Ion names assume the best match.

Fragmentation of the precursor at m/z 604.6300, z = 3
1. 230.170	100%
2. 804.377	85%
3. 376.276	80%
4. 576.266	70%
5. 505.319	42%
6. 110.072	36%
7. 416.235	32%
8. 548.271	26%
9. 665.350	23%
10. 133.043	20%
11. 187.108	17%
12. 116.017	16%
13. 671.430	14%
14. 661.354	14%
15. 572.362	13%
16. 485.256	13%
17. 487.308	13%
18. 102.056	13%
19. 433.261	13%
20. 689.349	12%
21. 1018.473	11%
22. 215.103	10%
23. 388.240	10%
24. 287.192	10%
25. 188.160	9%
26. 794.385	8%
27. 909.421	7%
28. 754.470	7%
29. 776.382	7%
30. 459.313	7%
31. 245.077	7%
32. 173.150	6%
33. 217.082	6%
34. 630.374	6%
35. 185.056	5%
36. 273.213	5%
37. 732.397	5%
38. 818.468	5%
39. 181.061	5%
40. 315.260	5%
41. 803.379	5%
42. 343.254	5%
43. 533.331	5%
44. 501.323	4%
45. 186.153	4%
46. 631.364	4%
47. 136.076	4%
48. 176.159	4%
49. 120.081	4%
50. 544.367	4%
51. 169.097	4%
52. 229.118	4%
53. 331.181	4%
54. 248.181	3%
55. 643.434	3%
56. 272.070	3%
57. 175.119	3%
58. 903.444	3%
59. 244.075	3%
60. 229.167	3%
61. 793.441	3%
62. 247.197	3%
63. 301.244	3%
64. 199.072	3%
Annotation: 376.276 y1 +K(+229.16), 505.319 y2 +E, 665.350 y3 +C(+57.02), 794.385 y4 +E, 909.421 y5 +D, 287.192 b1 +(+229.16)-G, 416.235 b2 +E, 576.266 b3 +C(+57.02), 689.349 b4 +I, 804.377 b5 +D, 903.444 b6 +V, 1018.473 b7 +D, 487.308 y2-H2O, 776.382 y4-H2O, 388.240 a2, 548.271 a3, 661.354 a4, 187.108 DV-CO internal, 215.103 DV internal, 217.082 DE-CO internal, 229.118 ID internal, 245.077 DE internal, 102.056 imm. E, 133.043 imm. C(cam), 230.170 whole tag
Peptide candidates: {"(+229.16)-GEC(+57.02)IDVDEC(+57.02)EK(+229.16)": "90%"}
Modifications: a TMT 6/10/11-plex tag on the N-terminus, carbamidomethylation on C3, carbamidomethylation on C9 and a TMT 6/10/11-plex tag on K11 | Theoretical neutral mass: 1810.8483 Da | Error: +11.0 ppm | Explained intensity: 71% | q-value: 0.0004 | Source protein: Fibrillin-1 (Fbn1, Q61554) | Species: Mus musculus | Precursor neutral mass: 1810.868 Da
Probably co-isolated: (+229.16)-LTGAVM(+15.99)HYGNM(+15.99)K(+229.16), 3+, precursor 604.66. Ions: 501.323 b3, 572.362 b4, 671.430 b5, 818.468 b6

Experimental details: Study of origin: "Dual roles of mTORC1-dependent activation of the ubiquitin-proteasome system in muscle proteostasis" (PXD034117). Material from Mus musculus was analysed. Recorded for this sample: material: skeletal muscle. The peptides result from digestion with trypsin. Tandem mass spectra were obtained on Q Exactive HF.